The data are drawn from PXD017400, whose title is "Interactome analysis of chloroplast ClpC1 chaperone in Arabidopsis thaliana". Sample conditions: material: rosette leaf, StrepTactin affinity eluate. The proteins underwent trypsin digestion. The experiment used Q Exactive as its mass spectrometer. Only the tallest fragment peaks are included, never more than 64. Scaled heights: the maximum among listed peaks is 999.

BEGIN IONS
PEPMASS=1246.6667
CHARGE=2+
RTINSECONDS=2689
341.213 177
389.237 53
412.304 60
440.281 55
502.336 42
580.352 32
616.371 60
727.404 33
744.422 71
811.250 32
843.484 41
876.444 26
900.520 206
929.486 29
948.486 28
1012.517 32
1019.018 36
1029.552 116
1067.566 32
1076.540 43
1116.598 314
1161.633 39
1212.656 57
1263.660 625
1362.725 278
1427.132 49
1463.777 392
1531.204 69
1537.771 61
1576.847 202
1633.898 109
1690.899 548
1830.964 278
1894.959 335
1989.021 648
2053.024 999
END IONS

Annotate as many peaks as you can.
y(3) +IEK: 389.237
y(5) +NL: 616.371
y(6) +Q: 744.422
y(7) +V: 843.484
y(8) +G: 900.520
y(10) +SE: 1116.598
y(11) +F: 1263.660
y(12) +V: 1362.725
y(14) +LT: 1576.847
y(15) +G: 1633.898
y(16) +G: 1690.899
y(18) +GM(ox): 1894.959
y(20) +GT: 2053.024
y(21)++ +V: 1076.540
b(4): 341.213
b(5) +V: 440.281
b(12): 1029.552
b(16): 1463.777
y(6)-NH3: 727.404
y(9)-NH3: 1012.517
y(18)-CH4SO: 1830.964
y(20)-CH4SO: 1989.021
y(21)-H2O++: 1067.566
b(7)-H2O: 580.352

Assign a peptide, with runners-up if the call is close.
AGVLVGTGM(ox)GGLTVFSEGVQNLIEK
Reliability: confident

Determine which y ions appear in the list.
y3, y5, y6, y7, y8, y10, y11, y12, y14, y15, y16, y18, y20 and y21.